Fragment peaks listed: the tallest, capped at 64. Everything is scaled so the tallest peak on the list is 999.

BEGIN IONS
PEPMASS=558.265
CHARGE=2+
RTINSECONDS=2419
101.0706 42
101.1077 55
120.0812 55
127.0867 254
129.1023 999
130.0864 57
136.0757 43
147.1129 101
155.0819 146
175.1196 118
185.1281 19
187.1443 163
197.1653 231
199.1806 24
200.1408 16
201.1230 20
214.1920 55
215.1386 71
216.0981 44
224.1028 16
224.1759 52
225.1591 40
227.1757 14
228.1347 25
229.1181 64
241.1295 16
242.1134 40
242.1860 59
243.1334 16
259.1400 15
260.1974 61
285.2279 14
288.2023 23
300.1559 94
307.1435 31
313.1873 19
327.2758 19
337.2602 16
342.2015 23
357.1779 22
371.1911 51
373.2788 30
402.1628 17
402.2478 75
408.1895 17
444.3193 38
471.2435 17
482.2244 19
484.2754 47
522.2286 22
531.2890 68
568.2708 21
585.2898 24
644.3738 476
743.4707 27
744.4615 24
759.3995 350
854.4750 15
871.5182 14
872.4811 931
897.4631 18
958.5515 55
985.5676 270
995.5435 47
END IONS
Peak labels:
mz,ion
147.1129,y1
307.1435,y2
408.1895,y3
522.2286,y4
243.1334,b2
300.1559,b3
129.1023,y1-H2O
130.0864,y1-NH3
215.1386,a2
101.1077,imm K
120.0812,imm F
First choice: IEGFFNTC[Carbamidomethyl]K (0.90)
Chemical formula: C50H74N12O15S | Bond coverage: 6 of 8 | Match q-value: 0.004 | Precursor neutral mass: 1114.515 Da
Likely also present: KIIDLENIR (2+, m/z 557.34): y1 175.1196, b2 242.1860, y2 288.2023, y3 402.2478, y4 531.2890, y5 644.3738, y6 759.3995, y7 872.4811, y8 985.5676

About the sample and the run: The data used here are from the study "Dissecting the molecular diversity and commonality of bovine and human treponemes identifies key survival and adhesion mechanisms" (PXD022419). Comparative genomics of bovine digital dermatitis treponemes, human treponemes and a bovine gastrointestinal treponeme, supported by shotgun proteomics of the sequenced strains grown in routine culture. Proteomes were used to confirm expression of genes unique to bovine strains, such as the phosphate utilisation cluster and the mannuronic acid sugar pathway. Experimental condition: organism: Treponema pedis; material: cell pellet. Protein cleavage by trypsin. Instrument | Q Exactive.